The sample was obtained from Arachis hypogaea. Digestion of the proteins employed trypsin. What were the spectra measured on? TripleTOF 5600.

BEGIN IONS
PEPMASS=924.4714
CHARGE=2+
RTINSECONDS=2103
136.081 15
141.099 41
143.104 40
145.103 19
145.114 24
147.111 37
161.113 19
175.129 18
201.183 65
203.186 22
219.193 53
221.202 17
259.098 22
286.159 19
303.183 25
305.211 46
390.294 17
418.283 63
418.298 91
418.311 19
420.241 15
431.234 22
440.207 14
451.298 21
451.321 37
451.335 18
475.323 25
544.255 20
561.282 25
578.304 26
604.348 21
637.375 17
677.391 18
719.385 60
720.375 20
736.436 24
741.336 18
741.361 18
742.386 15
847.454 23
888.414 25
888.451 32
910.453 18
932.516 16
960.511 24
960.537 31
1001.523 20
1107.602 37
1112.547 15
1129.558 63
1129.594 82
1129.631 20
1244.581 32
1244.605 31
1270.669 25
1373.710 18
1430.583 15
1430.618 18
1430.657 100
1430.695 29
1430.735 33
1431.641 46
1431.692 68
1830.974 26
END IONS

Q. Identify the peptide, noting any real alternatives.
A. [iTRAQ8plex]-IGEDQLFYFQQR
How sure: 0.99
Lower-ranked matches: none

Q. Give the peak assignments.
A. [(303.18, "y2"), (431.23, "y3"), (578.30, "y4"), (741.36, "y5"), (888.45, "y6"), (1001.52, "y7"), (1129.59, "y8"), (1244.61, "y9"), (1430.66, "y11"), (418.30, "b1"), (475.32, "b2"), (719.39, "b4"), (847.45, "b5"), (960.54, "b6"), (1107.60, "b7"), (1270.67, "b8"), (561.28, "y4-NH3"), (1112.55, "y8-NH3"), (305.21, "tag ion")]

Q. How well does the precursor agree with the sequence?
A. Calc. m/z 924.4833, error -12.9 ppm.

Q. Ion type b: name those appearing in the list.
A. b1, b2, b4, b5, b6, b7 and b8.

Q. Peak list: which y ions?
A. y2, y3, y4, y5, y6, y7, y8, y9 and y11.